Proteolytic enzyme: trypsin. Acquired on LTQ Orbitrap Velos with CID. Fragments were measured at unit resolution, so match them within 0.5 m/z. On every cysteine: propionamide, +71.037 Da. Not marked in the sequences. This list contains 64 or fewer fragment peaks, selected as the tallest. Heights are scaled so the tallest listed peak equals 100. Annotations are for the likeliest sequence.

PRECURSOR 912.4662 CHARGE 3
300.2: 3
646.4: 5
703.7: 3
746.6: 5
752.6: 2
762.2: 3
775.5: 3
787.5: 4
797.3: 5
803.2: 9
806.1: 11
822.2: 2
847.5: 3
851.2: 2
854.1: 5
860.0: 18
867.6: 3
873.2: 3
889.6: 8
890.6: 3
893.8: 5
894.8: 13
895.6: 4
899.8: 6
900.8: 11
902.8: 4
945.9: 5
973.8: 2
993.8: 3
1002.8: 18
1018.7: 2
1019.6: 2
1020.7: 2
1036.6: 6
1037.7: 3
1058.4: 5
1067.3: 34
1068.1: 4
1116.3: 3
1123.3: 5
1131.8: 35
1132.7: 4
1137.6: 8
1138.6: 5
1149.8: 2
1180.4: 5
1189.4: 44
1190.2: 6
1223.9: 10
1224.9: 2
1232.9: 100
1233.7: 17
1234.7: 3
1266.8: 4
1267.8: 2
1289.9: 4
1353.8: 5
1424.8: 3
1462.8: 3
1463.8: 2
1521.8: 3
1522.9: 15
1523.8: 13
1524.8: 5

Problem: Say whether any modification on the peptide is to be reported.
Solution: No modifications to list.

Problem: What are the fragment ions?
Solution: 646.4 -> y6, 775.5 -> y7, 746.6 -> y14 2+, 803.2 -> y15 2+, 894.8 -> y17 2+, 1002.8 -> y19 2+, 1067.3 -> y20 2+, 1131.8 -> y21 2+, 1189.4 -> y22 2+, 1232.9 -> y23 2+, 1223.9 -> y23-H2O 2+

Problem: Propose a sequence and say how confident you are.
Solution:
1) TGLSDEENTAILSGLSKDEEVVITSK (confidence 0.99)

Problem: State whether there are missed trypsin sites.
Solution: Yes: after K17 (1 in all).

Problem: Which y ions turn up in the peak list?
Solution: y6, y7, y14, y15, y17, y19, y20, y21, y22 and y23.